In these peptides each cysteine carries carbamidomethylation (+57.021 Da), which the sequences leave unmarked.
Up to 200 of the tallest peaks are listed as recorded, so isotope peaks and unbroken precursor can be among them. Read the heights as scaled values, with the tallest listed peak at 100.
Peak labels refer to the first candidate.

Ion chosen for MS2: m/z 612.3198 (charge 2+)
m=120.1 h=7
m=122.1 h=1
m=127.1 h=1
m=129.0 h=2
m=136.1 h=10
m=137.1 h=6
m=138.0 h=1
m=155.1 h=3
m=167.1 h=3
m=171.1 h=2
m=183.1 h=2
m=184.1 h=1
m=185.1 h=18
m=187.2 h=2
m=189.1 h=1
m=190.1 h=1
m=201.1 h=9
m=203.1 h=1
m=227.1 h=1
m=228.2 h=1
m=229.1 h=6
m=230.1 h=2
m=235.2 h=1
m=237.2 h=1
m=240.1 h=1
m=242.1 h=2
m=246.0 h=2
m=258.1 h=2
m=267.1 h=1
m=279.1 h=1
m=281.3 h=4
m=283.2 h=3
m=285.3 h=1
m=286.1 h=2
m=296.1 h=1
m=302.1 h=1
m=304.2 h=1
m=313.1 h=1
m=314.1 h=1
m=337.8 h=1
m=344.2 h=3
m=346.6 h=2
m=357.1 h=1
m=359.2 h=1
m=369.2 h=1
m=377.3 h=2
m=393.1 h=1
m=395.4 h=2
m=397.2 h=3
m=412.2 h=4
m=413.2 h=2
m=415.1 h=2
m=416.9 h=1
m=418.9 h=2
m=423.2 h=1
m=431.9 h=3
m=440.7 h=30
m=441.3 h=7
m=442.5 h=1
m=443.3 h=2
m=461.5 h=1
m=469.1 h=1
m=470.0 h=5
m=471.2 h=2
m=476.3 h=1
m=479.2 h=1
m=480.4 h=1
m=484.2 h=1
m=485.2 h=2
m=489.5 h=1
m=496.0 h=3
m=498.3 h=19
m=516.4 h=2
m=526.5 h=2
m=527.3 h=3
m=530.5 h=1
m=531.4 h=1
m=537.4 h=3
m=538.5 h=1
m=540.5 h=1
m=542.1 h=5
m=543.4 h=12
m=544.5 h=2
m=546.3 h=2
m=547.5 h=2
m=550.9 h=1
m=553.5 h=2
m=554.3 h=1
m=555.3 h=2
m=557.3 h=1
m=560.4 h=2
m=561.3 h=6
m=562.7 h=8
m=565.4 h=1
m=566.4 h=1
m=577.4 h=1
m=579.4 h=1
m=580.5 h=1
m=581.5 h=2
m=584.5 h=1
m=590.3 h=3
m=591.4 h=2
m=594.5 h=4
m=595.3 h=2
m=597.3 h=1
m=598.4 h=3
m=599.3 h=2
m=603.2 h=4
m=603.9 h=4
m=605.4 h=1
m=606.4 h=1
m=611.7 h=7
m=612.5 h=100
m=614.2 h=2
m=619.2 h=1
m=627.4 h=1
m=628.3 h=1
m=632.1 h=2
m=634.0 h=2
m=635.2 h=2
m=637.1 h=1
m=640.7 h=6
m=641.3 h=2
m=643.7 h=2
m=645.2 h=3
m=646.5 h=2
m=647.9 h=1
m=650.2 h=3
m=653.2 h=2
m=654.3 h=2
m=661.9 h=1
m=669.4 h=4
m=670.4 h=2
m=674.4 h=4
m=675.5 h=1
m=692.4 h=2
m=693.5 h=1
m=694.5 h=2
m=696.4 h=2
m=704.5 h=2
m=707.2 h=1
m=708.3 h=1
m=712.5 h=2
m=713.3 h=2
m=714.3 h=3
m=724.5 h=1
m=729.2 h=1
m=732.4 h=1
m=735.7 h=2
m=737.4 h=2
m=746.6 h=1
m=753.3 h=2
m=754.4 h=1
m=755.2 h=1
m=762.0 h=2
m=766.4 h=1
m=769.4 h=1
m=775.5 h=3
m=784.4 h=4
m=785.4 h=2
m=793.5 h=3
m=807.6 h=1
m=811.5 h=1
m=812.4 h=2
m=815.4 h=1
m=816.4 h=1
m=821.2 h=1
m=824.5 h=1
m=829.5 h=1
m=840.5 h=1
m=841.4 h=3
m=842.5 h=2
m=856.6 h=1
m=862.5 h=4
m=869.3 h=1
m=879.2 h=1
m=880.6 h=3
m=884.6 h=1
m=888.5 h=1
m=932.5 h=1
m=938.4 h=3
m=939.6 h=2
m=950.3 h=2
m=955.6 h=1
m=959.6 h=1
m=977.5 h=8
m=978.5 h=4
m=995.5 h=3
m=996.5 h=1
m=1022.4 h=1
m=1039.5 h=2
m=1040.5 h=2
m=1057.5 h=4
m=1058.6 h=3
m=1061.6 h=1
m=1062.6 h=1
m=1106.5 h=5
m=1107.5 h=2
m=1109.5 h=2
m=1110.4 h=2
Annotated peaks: 167.1 is y1-H2O, 185.1 is y1, 201.1 is a2, 229.1 is b2, 344.2 is b3, 440.7 is y7^2, 498.3 is y8^2, 543.4 is y4-H2O, 544.5 is y4-H2O iso1, 561.3 is y4, 603.2 is p-H2O^2, 645.2 is b6-H2O, 692.4 is y5, 693.5 is y5 iso1, 775.5 is y6-H2O, 793.5 is y6, 862.5 is y7-H2O, 880.6 is y7, 995.5 is y8, 996.5 is y8 iso1, 1039.5 is b9, 1106.5 is y9-H2O, 1107.5 is y9-H2O iso1
Likeliest peptide: VEDSTMPIR[+10.0083]R[+10.0083] (very high, 99%)
Chemical formula: C37[13C]12H86N8[15N]8O17S; Precursor mass error: +0.6 ppm; Backbone bonds with an ion: 6 of 9; Protein: Heterochromatin protein 1-binding protein 3 (HP1BP3, Q5SSJ5); Location: 34-43; Species: Homo sapiens; Measured neutral mass: 1222.625 Da

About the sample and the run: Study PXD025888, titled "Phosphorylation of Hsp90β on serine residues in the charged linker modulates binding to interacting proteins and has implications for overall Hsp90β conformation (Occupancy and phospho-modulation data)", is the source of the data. Sampled organism(s): Homo sapiens. The instrument used was Orbitrap Fusion. Low-resolution MS/MS; allow 0.5 m/z on fragment masses.